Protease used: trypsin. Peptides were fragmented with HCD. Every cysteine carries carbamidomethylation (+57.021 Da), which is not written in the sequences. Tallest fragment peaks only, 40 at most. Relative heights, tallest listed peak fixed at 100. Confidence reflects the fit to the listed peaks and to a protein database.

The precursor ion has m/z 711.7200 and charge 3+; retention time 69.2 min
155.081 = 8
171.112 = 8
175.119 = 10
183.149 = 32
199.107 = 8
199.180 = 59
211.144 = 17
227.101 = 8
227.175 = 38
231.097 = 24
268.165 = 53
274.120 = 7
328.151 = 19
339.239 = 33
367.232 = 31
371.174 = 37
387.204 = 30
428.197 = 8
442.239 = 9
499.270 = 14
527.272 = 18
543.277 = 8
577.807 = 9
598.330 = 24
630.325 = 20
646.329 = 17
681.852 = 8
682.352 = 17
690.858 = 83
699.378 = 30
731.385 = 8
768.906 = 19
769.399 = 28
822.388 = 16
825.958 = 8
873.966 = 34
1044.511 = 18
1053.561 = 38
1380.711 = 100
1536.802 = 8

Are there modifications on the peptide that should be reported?
None.

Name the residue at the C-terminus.
Arginine (R)

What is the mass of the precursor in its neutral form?
The expression (m/z − 1.00728) × 3 evaluates to 2132.138 Da.

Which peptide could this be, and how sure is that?
- IICPIGVPETPKETPTPQR	very high

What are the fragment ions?
mz,ion
171.112,int. IG
175.119,y1
183.149,int. PI-CO
199.107,int. TP
199.180,a2
211.144,int. PI
227.101,int. PE
227.175,b2
231.097,int. ET
268.165,int. PIG
274.120,int. IC
328.151,int. PET
367.232,int. PIGV
371.174,int. ICP
387.204,b3
428.197,int. CPIG
577.807,y10(2+)
598.330,y5
681.852,y12-H2O(2+)
682.352,y6-NH3
690.858,y12(2+)
699.378,y6
731.385,y13-H2O(2+)
768.906,y14(2+)
873.966,y16(2+)
1053.561,y9
1380.711,y12
1536.802,y14

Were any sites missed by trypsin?
1, C-terminal to K12.

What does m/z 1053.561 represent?
m/z 1053.561 represents y9, namely the last 9 residues (PKETPTPQR), charge 1+.

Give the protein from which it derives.
Nucleosome-remodeling factor subunit BPTF (BPTF, Q12830), residues 1967 to 1985.